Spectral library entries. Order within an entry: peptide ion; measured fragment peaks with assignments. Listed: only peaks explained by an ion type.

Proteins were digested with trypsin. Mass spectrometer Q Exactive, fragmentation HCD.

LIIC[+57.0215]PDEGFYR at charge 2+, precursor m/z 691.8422
* mass:136.076; h:9; ion:imm(Y)
* mass:175.119; h:7; ion:y1
* mass:199.181; h:59; ion:a2
* mass:227.176; h:57; ion:b2
* mass:274.123; h:18; ion:int IC[+57.0215]
* mass:340.262; h:7; ion:b3
* mass:442.202; h:9; ion:y7++
* mass:522.214; h:11; ion:y8++
* mass:542.275; h:14; ion:y4
* mass:671.317; h:43; ion:y5
* mass:786.342; h:11; ion:y6
* mass:883.396; h:100; ion:y7
* mass:1043.429; h:46; ion:y8
* mass:1156.510; h:45; ion:y9
Assignment confidence: confident

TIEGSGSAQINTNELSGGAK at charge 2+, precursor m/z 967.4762
* mass:147.113; h:12; ion:y1
* mass:187.144; h:100; ion:a2
* mass:215.139; h:39; ion:b2
* mass:332.193; h:24; ion:y4
* mass:344.182; h:10; ion:b3
* mass:419.224; h:41; ion:y5
* mass:532.310; h:28; ion:y6
* mass:661.349; h:12; ion:y7
* mass:685.305; h:12; ion:b8-H2O
* mass:775.389; h:28; ion:y8
* mass:813.380; h:10; ion:b9-H2O
* mass:831.370; h:10; ion:b9
* mass:876.434; h:31; ion:y9
* mass:973.461; h:9; ion:y10-NH3
* mass:990.489; h:96; ion:y10
* mass:1103.562; h:71; ion:y11
* mass:1214.599; h:22; ion:y12-NH3
* mass:1231.613; h:43; ion:y12
* mass:1302.660; h:33; ion:y13
* mass:1389.684; h:33; ion:y14
* mass:1446.714; h:30; ion:y15
* mass:1533.750; h:12; ion:y16
* mass:1590.755; h:22; ion:y17
* mass:1719.813; h:12; ion:y18
Assignment confidence: confident

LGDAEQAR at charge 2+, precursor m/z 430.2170
* mass:102.055; h:6; ion:imm(E)
* mass:143.118; h:25; ion:a2
* mass:171.113; h:53; ion:b2
* mass:175.119; h:12; ion:y1
* mass:286.139; h:11; ion:b3
* mass:374.215; h:15; ion:y3
* mass:503.259; h:18; ion:y4
* mass:574.295; h:43; ion:y5
* mass:689.323; h:44; ion:y6
* mass:728.337; h:5; ion:y7-H2O
* mass:729.320; h:4; ion:y7-NH3
* mass:746.343; h:100; ion:y7
Assignment confidence: confident

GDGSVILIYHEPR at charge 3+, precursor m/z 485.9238
* mass:102.056; h:10; ion:imm(E)
* mass:110.071; h:12; ion:imm(H)
* mass:136.076; h:23; ion:imm(Y)
* mass:145.060; h:38; ion:a2
* mass:173.056; h:52; ion:b2
* mass:175.119; h:18; ion:y1
* mass:185.165; h:25; ion:int VI-CO
* mass:187.109; h:10; ion:int SV
* mass:199.180; h:35; ion:int IL-CO
* mass:213.160; h:17; ion:int VI
* mass:226.118; h:28; ion:int GSV-H2O
* mass:227.175; h:34; ion:int IL
* mass:244.130; h:14; ion:int GSV
* mass:269.640; h:20; ion:y4++
* mass:272.171; h:78; ion:y2
* mass:299.099; h:18; ion:b4-H2O
* mass:326.243; h:12; ion:int VIL
* mass:351.172; h:33; ion:y5++
* mass:401.213; h:11; ion:y3
* mass:407.714; h:15; ion:y6++
* mass:464.256; h:33; ion:y7++
* mass:520.798; h:21; ion:y8++
* mass:538.271; h:56; ion:y4
* mass:701.336; h:100; ion:y5
* mass:814.419; h:72; ion:y6
* mass:927.502; h:75; ion:y7
Assignment confidence: confident

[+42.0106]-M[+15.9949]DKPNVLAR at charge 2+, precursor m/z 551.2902
* mass:129.113; h:3; ion:imm(R)
* mass:175.119; h:9; ion:y1
* mass:190.053; h:18; ion:b1
* mass:212.103; h:3; ion:int PN
* mass:241.082; h:3; ion:b2-CH4SO
* mass:244.130; h:18; ion:int DK
* mass:246.156; h:3; ion:y2
* mass:311.172; h:4; ion:int PNV
* mass:335.206; h:4; ion:y6++
* mass:359.241; h:4; ion:y3
* mass:369.178; h:5; ion:b3-CH4SO
* mass:399.254; h:7; ion:y7++
* mass:456.766; h:5; ion:y8++
* mass:458.309; h:2; ion:y4
* mass:519.291; h:19; ion:p-CH4SO++
* mass:572.350; h:5; ion:y5
* mass:652.378; h:3; ion:y6-NH3
* mass:669.405; h:100; ion:y6
* mass:797.496; h:6; ion:y7
* mass:912.529; h:15; ion:y8
Assignment confidence: confident